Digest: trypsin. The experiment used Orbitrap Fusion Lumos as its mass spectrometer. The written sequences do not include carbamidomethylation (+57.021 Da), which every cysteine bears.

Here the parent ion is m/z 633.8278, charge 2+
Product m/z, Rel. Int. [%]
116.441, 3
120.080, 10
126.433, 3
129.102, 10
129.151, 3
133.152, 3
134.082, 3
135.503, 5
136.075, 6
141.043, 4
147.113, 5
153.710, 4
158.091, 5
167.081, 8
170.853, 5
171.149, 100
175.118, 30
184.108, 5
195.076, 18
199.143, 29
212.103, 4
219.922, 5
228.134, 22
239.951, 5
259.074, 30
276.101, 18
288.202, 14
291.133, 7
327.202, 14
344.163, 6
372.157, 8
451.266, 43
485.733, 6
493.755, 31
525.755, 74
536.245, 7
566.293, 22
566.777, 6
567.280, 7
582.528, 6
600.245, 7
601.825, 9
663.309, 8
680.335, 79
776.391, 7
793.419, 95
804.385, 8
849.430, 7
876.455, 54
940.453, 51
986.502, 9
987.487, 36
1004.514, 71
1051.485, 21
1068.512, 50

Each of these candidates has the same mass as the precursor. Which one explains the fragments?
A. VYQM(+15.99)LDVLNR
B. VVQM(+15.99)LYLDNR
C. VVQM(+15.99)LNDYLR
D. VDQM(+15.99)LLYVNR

Choice C, VVQM(+15.99)LNDYLR.

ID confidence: 0.99
Fragment annotation: 175.118 -> y1 +R, 288.202 -> y2 +L, 451.266 -> y3 +Y, 566.293 -> y4 +D, 680.335 -> y5 +N, 793.419 -> y6 +L, 940.453 -> y7 +M(+15.99), 1068.512 -> y8 +Q, 199.143 -> b2 +VV, 327.202 -> b3 +Q, 158.091 -> y1-NH3, 663.309 -> y5-NH3, 776.391 -> y6-NH3, 876.455 -> y7-CH4SO, 1004.514 -> y8-CH4SO, 1051.485 -> y8-NH3, 525.755 -> y8-H2O++, 171.149 -> a2, 601.825 -> p-CH4SO++, 228.134 -> internal VQ, 276.101 -> internal QM(+15.99), 136.075 -> immonium Y